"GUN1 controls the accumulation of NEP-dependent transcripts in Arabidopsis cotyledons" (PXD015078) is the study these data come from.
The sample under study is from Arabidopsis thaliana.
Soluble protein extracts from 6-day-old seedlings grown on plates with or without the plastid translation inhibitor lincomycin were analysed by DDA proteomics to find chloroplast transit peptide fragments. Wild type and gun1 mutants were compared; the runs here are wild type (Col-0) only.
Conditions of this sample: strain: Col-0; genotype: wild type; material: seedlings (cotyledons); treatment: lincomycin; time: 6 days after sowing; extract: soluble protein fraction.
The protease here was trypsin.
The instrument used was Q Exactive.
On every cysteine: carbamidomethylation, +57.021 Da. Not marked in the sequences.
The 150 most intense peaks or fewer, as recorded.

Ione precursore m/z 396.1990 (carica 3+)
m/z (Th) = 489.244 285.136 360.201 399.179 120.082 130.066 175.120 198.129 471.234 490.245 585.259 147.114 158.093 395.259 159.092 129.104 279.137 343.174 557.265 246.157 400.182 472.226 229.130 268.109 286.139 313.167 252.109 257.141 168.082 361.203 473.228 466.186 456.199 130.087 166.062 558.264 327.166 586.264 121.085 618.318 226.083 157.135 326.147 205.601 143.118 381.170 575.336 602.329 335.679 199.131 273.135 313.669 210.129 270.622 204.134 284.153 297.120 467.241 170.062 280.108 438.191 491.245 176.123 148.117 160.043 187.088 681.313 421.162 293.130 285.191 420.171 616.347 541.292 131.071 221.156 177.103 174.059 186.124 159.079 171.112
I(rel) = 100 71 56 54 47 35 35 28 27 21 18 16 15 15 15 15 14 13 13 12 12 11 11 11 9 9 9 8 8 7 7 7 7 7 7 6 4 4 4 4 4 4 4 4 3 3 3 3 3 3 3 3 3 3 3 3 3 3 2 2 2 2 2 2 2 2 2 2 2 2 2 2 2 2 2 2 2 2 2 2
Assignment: FHNWLENAR
Confidence: 0.99
Lower-ranked matches: -
Intensity explained: 67%
Backbone bonds with an ion: 7 of 8
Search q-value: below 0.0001
Measured neutral mass: 1185.575 Da
Order not shown by the fragments: F1-H2
Labelled peaks: y4 (489.244) | b2 (285.136) | y3 (360.201) | b3 (399.179) | F immonium (120.082) | y1 (175.120) | y4-H2O (471.234) | y4 isotope (490.245) | b4 (585.259) | y1-NH3 (158.093) | W immonium (159.092) | y3-NH3 (343.174) | a4 (557.265) | y2 (246.157) | b3 isotope (400.182) | y2-NH3 (229.130) | b2 isotope (286.139) | int. HN (252.109) | a2 (257.141) | y3 isotope (361.203) | a4 isotope (558.264) | b4 isotope (586.264) | F immonium isotope (121.085) | b3-H2O (381.170) | y5 (602.329) | int. HNW (438.191) | y4 2nd isotope (491.245) | y1 isotope (176.123) | b5-NH3 (681.313) | b4 2+ (293.130)